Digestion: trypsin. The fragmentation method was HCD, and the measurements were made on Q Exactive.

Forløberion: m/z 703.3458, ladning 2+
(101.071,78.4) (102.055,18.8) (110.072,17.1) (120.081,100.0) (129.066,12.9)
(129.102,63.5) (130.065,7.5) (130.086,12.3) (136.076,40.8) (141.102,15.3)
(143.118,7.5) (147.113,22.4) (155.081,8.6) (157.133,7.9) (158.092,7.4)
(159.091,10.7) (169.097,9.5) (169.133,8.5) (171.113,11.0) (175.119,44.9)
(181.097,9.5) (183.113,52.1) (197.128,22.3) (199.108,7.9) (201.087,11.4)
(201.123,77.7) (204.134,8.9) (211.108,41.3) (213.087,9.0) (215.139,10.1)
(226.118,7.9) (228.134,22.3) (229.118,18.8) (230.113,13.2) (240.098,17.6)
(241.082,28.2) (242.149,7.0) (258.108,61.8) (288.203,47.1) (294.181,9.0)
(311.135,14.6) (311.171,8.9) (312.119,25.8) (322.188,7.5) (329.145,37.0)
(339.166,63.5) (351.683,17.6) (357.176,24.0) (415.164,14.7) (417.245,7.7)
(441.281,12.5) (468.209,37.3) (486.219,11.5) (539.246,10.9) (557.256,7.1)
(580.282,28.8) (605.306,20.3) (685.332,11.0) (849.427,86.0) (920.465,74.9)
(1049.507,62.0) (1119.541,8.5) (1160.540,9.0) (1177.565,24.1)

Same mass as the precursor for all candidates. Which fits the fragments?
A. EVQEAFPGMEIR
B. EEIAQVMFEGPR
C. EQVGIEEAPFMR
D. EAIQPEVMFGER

Selected: A, EVQEAFPGMEIR. In terms of matched b and y ions, the counts are 13 for A, 2 for B, 4 for C and 2 for D.

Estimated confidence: 99%
Assignments: y_1 (175.119), y_2 (288.203), y_3 (417.245), y_5 (605.306), y_6²⁺ (351.683), y_7 (849.427), y_8 (920.465), y_9 (1049.507), y_10 (1177.565), b_2 (229.118), b_3 (357.176), b_4 (486.219), b_5 (557.256), y_1-NH3 (158.092), y_6-NH3 (685.332), y_10-NH3 (1160.540), y_10-H2O²⁺ (580.282), b_2-H2O (211.108), b_3-H2O (339.166), b_4-H2O (468.209), b_5-H2O (539.246), a_1 (102.055), a_2 (201.123), internal PG (155.081), internal EA (201.087), internal VQ (228.134), internal QE-CO (230.113), internal QE-H2O (240.098), internal QE (258.108), internal QEA-H2O (311.135), internal QEA (329.145), internal PGME (415.164), immonium Q (101.071), immonium F (120.081)